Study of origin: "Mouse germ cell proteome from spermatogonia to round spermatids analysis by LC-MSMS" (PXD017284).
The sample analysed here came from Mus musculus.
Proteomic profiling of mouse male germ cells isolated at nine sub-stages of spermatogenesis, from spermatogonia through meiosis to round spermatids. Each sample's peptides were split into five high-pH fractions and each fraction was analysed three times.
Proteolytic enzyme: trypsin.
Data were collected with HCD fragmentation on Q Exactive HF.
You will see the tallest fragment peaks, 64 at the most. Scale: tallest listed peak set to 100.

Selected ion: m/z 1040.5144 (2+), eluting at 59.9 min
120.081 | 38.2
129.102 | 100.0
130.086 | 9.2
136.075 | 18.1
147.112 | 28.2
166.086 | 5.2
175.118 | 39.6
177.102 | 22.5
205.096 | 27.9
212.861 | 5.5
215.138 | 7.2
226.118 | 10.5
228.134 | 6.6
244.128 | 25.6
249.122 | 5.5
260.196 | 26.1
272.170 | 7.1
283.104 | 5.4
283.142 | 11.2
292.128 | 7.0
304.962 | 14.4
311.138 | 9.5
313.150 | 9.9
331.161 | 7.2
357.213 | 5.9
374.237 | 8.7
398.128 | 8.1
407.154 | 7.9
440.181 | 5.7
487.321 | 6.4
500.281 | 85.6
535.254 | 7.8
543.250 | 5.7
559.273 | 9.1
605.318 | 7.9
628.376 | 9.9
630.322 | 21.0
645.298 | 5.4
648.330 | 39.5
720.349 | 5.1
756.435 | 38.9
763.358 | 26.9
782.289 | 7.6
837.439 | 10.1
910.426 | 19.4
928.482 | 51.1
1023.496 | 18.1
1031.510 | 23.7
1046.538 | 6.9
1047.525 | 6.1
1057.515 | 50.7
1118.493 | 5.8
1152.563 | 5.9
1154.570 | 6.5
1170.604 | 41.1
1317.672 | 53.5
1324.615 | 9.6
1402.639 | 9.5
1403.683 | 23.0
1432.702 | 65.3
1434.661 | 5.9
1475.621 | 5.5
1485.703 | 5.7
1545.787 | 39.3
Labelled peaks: y1 +R (175.12) | y4 +PVE (500.28) | y5 +K (628.38) | y6 +Q (756.44) | y8 +GD (928.48) | y9 +E (1057.52) | y10 +L (1170.60) | y11 +F (1317.67) | y12 +D (1432.70) | y13 +L (1545.79) | y14²⁺ +K (837.44) | b2 +GF (205.10) | b3 +S (292.13) | b4 +D (407.15) | b5 +K (535.25) | b6 +L (648.33) | b7 +D (763.36) | b8 +F (910.43) | b10 +LE (1152.56) | b12 +GD (1324.62) | b6-H2O (630.32) | b13-H2O (1434.66) | a2 (177.10) | parent-H2O²⁺ (1031.51) | int. DK (244.13) | int. SDK-H2O (313.15) | int. SDK (331.16) | int. DKL (357.21) | immonium F (120.08)
Call: GFSDKLDFLEGDQKPVER, probability 0.99
Intensity explained: 65% | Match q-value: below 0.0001 | Source protein: Probable rRNA-processing protein EBP2 (Ebna1bp2, Q9D903) | Residues whose order the peaks leave open: G1-F2, G11-D12, P15-E17